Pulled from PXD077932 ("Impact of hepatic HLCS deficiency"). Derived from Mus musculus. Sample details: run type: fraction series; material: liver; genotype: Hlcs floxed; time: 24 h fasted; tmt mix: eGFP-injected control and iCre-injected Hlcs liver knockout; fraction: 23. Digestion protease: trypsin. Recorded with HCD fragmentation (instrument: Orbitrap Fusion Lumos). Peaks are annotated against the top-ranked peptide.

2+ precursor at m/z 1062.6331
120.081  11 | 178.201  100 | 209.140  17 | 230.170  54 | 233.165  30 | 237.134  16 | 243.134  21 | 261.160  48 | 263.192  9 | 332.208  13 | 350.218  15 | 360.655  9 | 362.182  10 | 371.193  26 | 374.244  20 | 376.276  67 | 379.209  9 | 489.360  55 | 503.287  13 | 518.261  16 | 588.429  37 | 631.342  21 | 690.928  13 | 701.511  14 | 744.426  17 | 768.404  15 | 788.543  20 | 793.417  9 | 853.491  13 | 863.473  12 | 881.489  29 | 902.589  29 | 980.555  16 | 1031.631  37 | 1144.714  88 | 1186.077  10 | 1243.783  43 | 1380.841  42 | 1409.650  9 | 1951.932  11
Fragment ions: y1 (376.276) | y2 (489.360) | y3 (588.429) | y4 (701.511) | y5 (788.543) | y6 (902.589) | y7 (1031.631) | y8 (1144.714) | y9 (1243.783) | y10 (1380.841) | y10 2+ (690.928) | b2 (261.160) | b3 (374.244) | b4 (503.287) | b5 (631.342) | b6 (744.426) | b7 (881.489) | b8 (980.555) | b7-H2O (863.473) | a2 (233.165) | a7 (853.491) | int HV-CO (209.140) | int HV (237.134) | int LE (243.134) | int IHV (350.218) | int LEQ (371.193) | int QIH (379.209) | int FLEQ (518.261) | immonium F (120.081) | whole tag (230.170)
Candidate: LFLEQIHVLENSLVLK[TMT6plex] (0.99)
Modifications: a TMT 6/10/11-plex tag on K16
Theoretical neutral mass: 2123.2557 Da
Mass error: -1.9 ppm
Share of listed intensity explained: 81%
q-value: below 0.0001
Measured neutral mass: 2123.252 Da